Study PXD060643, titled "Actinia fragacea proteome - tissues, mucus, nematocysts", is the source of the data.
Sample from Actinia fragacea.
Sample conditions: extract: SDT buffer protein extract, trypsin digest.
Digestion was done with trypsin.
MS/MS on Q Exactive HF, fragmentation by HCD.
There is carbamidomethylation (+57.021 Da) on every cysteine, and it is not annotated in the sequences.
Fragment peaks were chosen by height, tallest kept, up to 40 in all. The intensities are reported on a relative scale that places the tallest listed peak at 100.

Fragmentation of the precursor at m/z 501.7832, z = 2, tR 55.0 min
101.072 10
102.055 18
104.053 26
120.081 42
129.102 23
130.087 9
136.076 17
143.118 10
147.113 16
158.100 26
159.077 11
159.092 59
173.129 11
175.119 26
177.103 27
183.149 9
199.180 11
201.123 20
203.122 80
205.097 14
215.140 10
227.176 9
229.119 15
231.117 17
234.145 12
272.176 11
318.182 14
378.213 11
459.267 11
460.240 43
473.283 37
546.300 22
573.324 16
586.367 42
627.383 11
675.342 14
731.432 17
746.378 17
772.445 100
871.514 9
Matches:
#1 MVWLNAIR, 0.99
Modifications: none; Molecular formula: C46H75N13O10S; Mass error: +3.8 ppm; Explained intensity: 45%; Bond coverage: 5 of 7; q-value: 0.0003
Fragment ions: 104.053 is imm. M | 159.092 is imm. W | 175.119 is y1 | 203.122 is a2 | 231.117 is b2 | 378.213 is y6-NH3^2+ | 473.283 is y4 | 586.367 is y5 | 772.445 is y6 | 871.514 is y7